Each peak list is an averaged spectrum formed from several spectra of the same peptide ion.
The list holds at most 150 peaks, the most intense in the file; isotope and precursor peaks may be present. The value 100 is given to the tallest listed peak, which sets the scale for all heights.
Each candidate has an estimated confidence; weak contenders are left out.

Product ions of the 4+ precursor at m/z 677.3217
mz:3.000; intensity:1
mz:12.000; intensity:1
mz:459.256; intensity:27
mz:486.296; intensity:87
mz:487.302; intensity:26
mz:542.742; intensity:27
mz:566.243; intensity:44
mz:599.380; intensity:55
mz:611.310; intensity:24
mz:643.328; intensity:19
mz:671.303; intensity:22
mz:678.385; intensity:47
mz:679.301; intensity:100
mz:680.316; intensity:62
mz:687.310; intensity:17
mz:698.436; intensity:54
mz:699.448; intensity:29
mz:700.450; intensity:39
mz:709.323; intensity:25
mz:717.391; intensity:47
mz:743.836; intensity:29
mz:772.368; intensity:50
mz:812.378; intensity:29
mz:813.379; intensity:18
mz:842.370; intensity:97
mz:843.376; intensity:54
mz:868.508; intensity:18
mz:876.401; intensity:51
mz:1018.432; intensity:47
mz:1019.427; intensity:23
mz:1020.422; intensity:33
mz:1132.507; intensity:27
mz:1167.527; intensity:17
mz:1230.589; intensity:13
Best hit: HNQADLYLETYQVLDMEMSHLR (90%)
Chemical formula: C117H180N32O38S2 | Theoretical neutral mass: 2705.2578 Da | Residues whose order the peaks leave open: H1-L6, T10-Q12, V13-L14, D15-M16, M18-R22
Assignments: y5 = 643.328, y6 = 772.368, y8 = 1018.432, y10 = 1230.589, y14²⁺ = 876.401, b6 = 679.301, b7 = 842.370, b9²⁺ = 542.742, y11-NH3²⁺ = 671.303, b10-H2O = 1167.527, b19-H2O²⁺ = 1132.507, b7 iso1 = 843.376, y8 iso1 = 1019.427

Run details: The origin of the sample is Zea mays. The experiment used CID for fragmentation.